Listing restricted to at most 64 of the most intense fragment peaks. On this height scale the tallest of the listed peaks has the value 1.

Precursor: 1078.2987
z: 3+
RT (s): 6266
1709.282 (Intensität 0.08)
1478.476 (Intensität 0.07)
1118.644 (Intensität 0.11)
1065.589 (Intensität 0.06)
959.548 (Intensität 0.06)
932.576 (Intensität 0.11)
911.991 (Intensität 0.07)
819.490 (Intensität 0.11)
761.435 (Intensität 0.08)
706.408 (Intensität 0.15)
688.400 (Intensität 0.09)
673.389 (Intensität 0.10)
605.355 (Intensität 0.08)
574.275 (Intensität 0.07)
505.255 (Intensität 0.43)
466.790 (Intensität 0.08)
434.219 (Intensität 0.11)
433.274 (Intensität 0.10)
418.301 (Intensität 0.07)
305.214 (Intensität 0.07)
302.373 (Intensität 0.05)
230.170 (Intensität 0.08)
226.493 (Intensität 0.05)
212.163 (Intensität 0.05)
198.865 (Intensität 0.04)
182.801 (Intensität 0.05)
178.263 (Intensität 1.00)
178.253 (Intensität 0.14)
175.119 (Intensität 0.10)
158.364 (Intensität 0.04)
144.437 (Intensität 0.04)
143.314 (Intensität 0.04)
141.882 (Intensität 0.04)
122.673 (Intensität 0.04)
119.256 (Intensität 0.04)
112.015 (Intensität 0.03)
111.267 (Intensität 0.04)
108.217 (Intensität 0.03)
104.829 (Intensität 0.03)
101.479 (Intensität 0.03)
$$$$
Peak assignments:
305.214	tag ion
433.274	b1
605.355	b3
688.400	b4-H2O
706.408	b4
819.490	b5
932.576	b6
1118.644	b8
Candidate peptides: {"[TMTpro]-QATTIIADNIIFLSDQTK[TMTpro]EK[TMTpro]A": "90%"}
Molecular formula: C126[13C]21H245N29[15N]6O44
Mass error: +6.4 ppm
Cleavages seen: 6 of 20
Protein match: Single-stranded DNA-binding protein (Ssbp1, Q8R2K3)
Location: 128-148
Species: Mus musculus
Stretches of unproven order: A2-T3, A7-D8, N9-A21

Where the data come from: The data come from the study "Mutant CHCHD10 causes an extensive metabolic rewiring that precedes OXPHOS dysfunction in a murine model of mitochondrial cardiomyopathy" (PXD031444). Biological source: Mus musculus. Conditions of this sample: material: heart. Proteolysis was carried out with trypsin. The peptide ions were fragmented by HCD; the mass spectrometer was Orbitrap Fusion Lumos.